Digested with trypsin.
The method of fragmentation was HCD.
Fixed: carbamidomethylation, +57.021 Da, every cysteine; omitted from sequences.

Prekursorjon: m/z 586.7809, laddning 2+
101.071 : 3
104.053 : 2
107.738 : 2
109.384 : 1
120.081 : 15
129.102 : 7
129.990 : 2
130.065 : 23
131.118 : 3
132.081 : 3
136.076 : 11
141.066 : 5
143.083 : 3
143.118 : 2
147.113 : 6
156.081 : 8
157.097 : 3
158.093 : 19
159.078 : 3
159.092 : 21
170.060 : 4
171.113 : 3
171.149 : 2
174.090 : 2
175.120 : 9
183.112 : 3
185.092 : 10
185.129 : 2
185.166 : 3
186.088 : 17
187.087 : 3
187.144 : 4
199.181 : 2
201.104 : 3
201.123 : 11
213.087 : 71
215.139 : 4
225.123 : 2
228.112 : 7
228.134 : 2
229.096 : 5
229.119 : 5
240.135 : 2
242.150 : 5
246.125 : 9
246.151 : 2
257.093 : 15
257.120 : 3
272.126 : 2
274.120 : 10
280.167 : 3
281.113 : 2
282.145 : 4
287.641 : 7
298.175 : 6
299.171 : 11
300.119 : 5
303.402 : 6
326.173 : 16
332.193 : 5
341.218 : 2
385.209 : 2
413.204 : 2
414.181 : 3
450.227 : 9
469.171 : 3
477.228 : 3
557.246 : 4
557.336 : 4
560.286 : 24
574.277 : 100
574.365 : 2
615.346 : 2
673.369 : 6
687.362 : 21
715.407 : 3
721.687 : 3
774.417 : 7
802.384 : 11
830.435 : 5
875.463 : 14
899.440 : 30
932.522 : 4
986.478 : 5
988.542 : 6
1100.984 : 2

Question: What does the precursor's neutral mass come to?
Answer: Evaluating 2 × (m/z − 1.00728) gives 1171.547 Da.

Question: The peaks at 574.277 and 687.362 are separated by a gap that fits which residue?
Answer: The gap equals 113.085 and corresponds to leucine or isoleucine (L/I), which has a residue mass of 113.084.

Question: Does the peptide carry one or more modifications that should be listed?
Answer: None.

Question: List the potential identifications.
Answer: {"WSPDIPACAR": "firm, 99%"}

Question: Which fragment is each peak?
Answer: y1 = 175.120, y4 = 477.228, y5 = 574.277, y5^2 = 287.641, y6 = 687.362, y7 = 802.384, y8 = 899.440, y8^2 = 450.227, y9 = 986.478, b2 = 274.120, y1-17 = 158.093, y5-17 = 557.246, a2 = 246.125, internal-SPD = 300.119, internal-PDI = 326.173, internal-SPDI = 413.204, Imm-W = 159.092

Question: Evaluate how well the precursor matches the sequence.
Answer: Calculated m/z 586.7795 implies an error of +2.4 ppm.

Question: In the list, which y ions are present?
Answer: y1, y4, y5, y6, y7, y8 and y9.

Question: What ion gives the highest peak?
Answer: The ion y5 accounts for m/z 574.277: the last 5 residues (PACAR), charge 1+.

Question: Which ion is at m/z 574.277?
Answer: The peak at m/z 574.277 is assigned to y5, which represents the last 5 residues (PACAR), charge 1+.